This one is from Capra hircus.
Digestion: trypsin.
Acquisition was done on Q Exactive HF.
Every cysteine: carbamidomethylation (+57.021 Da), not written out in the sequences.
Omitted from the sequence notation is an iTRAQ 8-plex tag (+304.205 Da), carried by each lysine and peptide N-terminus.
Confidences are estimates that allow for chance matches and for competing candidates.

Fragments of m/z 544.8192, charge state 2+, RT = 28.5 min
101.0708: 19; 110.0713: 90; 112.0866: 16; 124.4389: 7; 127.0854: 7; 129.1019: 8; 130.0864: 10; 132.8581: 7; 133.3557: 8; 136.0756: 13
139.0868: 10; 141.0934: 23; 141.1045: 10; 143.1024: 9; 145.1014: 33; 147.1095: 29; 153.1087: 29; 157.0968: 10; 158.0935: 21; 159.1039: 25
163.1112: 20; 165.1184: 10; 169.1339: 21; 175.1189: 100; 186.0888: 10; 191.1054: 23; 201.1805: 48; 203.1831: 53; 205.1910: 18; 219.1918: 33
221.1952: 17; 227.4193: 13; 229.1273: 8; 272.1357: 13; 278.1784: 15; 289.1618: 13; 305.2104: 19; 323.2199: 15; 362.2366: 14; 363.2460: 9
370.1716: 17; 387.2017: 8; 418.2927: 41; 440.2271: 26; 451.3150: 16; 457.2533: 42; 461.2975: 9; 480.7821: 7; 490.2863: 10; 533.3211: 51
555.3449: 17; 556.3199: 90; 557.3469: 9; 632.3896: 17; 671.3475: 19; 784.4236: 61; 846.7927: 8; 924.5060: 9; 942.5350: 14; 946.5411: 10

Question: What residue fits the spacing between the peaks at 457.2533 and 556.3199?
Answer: The observed gap, 99.0666, agrees with the residue mass of valine (V), 99.0684.

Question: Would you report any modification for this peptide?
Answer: No modification to report.

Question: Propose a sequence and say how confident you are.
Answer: IDVPANR (high)

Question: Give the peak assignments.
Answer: 112.0866 -> R-NH3 immonium, 158.0935 -> y1-NH3, 175.1189 -> y1, 229.1273 -> y4++, 272.1357 -> y2-NH3, 289.1618 -> y2, 305.2104 -> cleaved tag, 418.2927 -> b1, 440.2271 -> y4-NH3, 457.2533 -> y4, 533.3211 -> b2, 556.3199 -> y5, 632.3896 -> b3, 671.3475 -> y6

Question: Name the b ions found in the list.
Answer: b1, b2 and b3.

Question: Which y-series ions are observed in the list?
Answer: y1, y2, y4, y5 and y6.

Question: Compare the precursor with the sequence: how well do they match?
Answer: Calculation gives m/z 544.8219, hence an error of -5.0 ppm.

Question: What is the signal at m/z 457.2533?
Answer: Ion y4 is the peak at m/z 457.2533: the last 4 residues (PANR), charge 1+.